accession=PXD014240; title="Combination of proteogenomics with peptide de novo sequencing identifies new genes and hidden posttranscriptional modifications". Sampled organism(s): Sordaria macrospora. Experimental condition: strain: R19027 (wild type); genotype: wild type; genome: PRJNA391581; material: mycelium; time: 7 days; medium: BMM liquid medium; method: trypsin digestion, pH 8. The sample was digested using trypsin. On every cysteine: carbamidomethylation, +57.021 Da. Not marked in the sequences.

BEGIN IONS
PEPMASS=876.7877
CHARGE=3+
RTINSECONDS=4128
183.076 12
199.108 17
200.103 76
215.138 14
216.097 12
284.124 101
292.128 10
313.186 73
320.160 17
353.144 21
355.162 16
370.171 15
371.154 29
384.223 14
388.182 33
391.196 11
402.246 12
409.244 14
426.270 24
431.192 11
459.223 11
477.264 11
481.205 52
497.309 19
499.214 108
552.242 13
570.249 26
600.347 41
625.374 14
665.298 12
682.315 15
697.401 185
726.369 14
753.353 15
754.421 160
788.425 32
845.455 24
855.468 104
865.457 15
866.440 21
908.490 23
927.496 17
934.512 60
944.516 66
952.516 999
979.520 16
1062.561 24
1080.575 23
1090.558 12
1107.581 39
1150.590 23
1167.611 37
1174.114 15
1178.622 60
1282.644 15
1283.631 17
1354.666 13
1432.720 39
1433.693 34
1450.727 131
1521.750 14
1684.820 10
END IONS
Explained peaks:
402.25,y(4)
600.35,y(6) +PT
697.40,y(7) +P
754.42,y(8) +G
855.47,y(9) +T
952.52,y(10) +P
1080.58,y(11) +Q
1167.61,y(12) +S
1282.64,y(13) +D
1450.73,y(15) +PA
1521.75,y(16) +A
1684.82,y(17) +Y
200.10,b(2) +AQ
313.19,b(3) +L
426.27,b(4) +L
497.31,b(5) +A
625.37,b(6) +Q
788.43,b(7) +Y
845.46,b(8) +G
944.52,b(9) +V
1107.58,b(10) +Y
1178.62,b(11) +A
934.51,y(10)-H2O
1062.56,y(11)-H2O
1150.59,y(12)-NH3
1432.72,y(15)-H2O
1433.69,y(15)-NH3
183.08,b(2)-NH3
409.24,b(4)-NH3
927.50,b(9)-NH3
1090.56,b(10)-NH3
199.11,int. PT
216.10,int. SQ
284.12,int. PAD
292.13,int. QY
320.16,int. YGV
355.16,int. APAD
371.15,int. PADS
391.20,int. GVYA
499.21,int. PADSQ
Ranked matches:
1. AQLLAQYGVYAPADSQPTGPPTGGLR, probability 99%
Error: +2.6 ppm
Backbone bonds with an ion: 19 of 25
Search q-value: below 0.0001
Organism: Sordaria macrospora
Observed mass: 2627.341 Da